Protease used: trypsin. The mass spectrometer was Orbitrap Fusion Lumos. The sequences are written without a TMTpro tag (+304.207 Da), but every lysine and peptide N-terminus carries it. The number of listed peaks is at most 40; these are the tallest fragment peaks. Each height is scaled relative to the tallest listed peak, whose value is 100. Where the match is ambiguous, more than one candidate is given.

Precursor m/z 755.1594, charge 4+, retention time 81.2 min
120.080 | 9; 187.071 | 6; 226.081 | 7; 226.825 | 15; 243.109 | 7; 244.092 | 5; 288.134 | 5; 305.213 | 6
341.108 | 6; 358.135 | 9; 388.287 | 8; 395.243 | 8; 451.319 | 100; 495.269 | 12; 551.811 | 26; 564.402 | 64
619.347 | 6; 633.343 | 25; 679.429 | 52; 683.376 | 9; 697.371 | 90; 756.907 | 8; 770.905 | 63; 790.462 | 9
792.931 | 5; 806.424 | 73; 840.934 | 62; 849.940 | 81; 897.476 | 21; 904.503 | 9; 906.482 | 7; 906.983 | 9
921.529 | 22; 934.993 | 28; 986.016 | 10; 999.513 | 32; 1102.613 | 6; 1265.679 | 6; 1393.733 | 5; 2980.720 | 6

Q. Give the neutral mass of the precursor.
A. (m/z − 1.00728) × 4 = 3016.608 Da.

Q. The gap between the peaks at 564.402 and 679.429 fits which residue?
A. With a residue mass of 115.027, aspartate (D) matches the gap of 115.027.

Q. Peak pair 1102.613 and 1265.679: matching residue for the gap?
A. gap=163.066; residue=tyrosine (Y); residue mass=163.063

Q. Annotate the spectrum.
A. y1 = 451.319 | b9²⁺ = 697.371 | b12²⁺ = 849.940 | b11²⁺ = 806.424 | y2 = 564.402 | b10²⁺ = 770.905 | b12-H2O²⁺ = 840.934 | y3 = 679.429 | b15²⁺ = 999.513 | b14²⁺ = 934.993 | b7²⁺ = 551.811 | b8²⁺ = 633.343 | y5 = 921.529 | b13-H2O²⁺ = 897.476 | b6²⁺ = 495.269 | imm(F) = 120.080 | internal-NQD = 358.135 | y4-NH3 = 790.462 | b13²⁺ 13C = 906.983 | y5-NH3 = 904.503 | y4-H2O²⁺ = 395.243 | internal-NQ = 243.109 | b13²⁺ = 906.482 | internal-NE-H2O = 226.081 | b8 = 1265.679 | internal-GE = 187.071 | b7 = 1102.613 | intact tag = 305.213 | b9 = 1393.733 | internal-NE = 244.092

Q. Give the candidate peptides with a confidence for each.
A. IGRDNEIYQFASIGEVNQDLK
How sure: 99%
Also possible: -

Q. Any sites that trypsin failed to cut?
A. It contains 1, located after R3.

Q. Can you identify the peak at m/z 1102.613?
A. Ion b7 is the peak at m/z 1102.613: the first 7 residues (IGRDNEI), charge 1+.